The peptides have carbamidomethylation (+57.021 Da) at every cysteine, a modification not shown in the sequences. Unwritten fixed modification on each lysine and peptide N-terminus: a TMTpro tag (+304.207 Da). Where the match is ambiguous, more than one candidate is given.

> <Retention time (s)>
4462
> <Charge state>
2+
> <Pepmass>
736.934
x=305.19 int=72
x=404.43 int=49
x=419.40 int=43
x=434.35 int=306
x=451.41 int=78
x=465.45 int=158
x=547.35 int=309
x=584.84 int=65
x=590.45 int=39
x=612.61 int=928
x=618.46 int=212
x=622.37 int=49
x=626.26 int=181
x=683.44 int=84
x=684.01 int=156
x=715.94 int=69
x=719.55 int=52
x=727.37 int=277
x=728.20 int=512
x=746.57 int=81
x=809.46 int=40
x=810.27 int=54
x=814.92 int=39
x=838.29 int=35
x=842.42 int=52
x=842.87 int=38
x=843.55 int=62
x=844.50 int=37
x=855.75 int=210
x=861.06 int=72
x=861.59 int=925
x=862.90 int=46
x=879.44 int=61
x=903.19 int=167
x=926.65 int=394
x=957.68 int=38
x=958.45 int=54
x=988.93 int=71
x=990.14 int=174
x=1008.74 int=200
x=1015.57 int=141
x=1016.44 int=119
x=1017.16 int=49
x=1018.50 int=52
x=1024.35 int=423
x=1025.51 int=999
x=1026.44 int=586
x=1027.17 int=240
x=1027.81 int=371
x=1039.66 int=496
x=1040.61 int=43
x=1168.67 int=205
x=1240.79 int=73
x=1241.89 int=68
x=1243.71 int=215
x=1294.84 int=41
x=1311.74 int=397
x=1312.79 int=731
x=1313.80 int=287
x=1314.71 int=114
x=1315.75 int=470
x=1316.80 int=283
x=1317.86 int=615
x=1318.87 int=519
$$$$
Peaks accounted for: 728.20 is prec-H2O 2+ | 1039.66 is y6 | 926.65 is y5 | 547.35 is b2 | 434.35 is b1 | 727.37 is y3 | 618.46 is b3 | 855.75 is y4 | 746.57 is b4 | 451.41 is y1 | 1040.61 is y6 iso1 | 419.40 is y4-H2O 2+ | 590.45 is a3
Proposed peptides:
  EIAQEFK 0.90
Modified residues: only the fixed ones | Monoisotopic mass: 1471.8532 Da | Intensity explained: 21% | Cleavages seen: 5 of 6 | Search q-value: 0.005 | Source protein: Annexin A5 (Anxa5, P48036) | Protein positions: 50-56 | Organism: Mus musculus | Cleavage: one end was not made by the enzyme

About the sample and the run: Sample source (organism): Mus musculus. Recorded for this sample: material: retina; mixed conditions: nine mouse strains at 4, 12 and 18 months, both sexes, plus pooled carrier channel. Digestion enzyme: trypsin. Instrument = Orbitrap Eclipse; fragmentation = CID. Expect fragment mass errors of up to 0.5 m/z.